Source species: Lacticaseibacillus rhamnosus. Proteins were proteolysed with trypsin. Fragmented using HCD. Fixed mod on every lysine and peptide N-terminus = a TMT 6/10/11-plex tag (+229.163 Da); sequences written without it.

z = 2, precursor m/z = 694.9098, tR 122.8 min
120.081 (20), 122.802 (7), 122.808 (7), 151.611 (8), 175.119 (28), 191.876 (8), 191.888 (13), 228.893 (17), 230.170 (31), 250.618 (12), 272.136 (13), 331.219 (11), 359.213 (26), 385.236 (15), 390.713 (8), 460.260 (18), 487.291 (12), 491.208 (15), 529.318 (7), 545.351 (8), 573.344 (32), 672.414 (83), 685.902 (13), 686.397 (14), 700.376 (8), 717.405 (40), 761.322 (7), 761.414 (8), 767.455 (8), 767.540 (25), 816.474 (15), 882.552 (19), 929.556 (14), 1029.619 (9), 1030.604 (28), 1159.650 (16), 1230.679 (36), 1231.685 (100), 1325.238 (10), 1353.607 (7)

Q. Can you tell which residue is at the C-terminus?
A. Arginine, written R.

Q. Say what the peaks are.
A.
175.119 → y1 +R
717.405 → y6
816.474 → y7 +V
929.556 → y8 +L
1030.604 → y9 +T
359.213 → b1 +E
460.260 → b2 +T
573.344 → b3 +L
672.414 → b4 +V
882.552 → b6 +PL
1029.619 → b7 +F
272.136 → y2-NH3
700.376 → y6-NH3
331.219 → a1
545.351 → a3
685.902 → parent-H2O++
686.397 → parent-NH3++
120.081 → imm F
230.170 → whole tag

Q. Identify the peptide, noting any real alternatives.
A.
* ETLVPLFANR | firm

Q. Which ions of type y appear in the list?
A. y1, y6, y7, y8 and y9.

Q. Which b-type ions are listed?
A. b1, b2, b3, b4, b6 and b7.

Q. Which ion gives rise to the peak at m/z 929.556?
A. m/z 929.556 represents y8, namely the last 8 residues (LVPLFANR), charge 1+.